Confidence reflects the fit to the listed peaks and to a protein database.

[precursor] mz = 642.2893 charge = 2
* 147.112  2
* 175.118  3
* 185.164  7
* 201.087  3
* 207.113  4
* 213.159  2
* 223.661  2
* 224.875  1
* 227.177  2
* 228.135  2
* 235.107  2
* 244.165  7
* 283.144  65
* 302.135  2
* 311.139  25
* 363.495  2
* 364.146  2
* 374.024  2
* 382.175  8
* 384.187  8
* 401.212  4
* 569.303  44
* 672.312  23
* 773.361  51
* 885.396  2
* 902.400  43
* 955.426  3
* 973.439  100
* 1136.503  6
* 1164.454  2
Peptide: FYAETCPAPER (99%)
Calculated monoisotopic mass: 1282.5652 Da
Protein match: Unconventional myosin-Ic (MYO1C, O00159)
Neutral mass: 1282.564 Da
Annotation: y1 at 175.118, int(AE) at 201.087, int(YA-CO) at 207.113, int(YA) at 235.107, a2 at 283.144, int(AET) at 302.135, b2 at 311.139, int(YAE) at 364.146, b3 at 382.175, y3-NH3 at 384.187, y3 at 401.212, y5 at 569.303, y6 at 672.312, y7 at 773.361, y8 at 902.400, y9-H2O at 955.426, y9 at 973.439, y10 at 1136.503

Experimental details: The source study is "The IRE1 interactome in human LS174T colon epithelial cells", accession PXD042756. The sample comes from Homo sapiens. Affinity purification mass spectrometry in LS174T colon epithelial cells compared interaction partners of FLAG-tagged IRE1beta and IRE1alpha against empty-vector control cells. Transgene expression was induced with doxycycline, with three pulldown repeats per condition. Sample details: strain: LS174T; material: colon epithelial cell line. Cleavage enzyme: trypsin. Measurements were performed with Q Exactive as the instrument. Note that fragments of known charge are reported as if singly charged.